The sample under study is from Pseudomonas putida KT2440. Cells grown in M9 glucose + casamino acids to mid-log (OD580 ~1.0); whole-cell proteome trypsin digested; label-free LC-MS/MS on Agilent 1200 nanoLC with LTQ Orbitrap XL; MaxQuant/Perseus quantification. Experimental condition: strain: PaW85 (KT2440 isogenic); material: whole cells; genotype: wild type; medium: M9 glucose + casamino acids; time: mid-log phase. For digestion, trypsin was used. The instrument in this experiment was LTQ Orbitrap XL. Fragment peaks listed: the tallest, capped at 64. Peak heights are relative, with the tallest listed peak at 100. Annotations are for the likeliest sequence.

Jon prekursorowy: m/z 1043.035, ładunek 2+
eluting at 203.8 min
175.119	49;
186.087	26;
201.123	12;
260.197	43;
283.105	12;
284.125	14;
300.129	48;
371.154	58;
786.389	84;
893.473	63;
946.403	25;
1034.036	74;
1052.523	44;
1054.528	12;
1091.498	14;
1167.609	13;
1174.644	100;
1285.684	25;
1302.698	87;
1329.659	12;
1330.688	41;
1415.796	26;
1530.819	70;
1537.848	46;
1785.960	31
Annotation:
- y10, 1174.644
- y11, 1302.698
- prec-H2O++, 1034.036
- y13, 1530.819
- y16++, 893.473
- internal PSAD, 371.154
- b3, 300.129
- y2, 260.197
- y12, 1415.796
- b2, 186.087
- y11-NH3, 1285.684
- b3-NH3, 283.105
- internal SL, 201.123
Putative IDs: {"QGNPSADIQSLQQDMLVLK": 0.90}
Modifications: none
Molecular formula: C88H149N25O31S
Backbone bonds with an ion: 7 of 18
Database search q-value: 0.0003
Protein: ATPase (PP_0919, Q88PD1)
Residues: 222-240
Observed mass: 2084.055 Da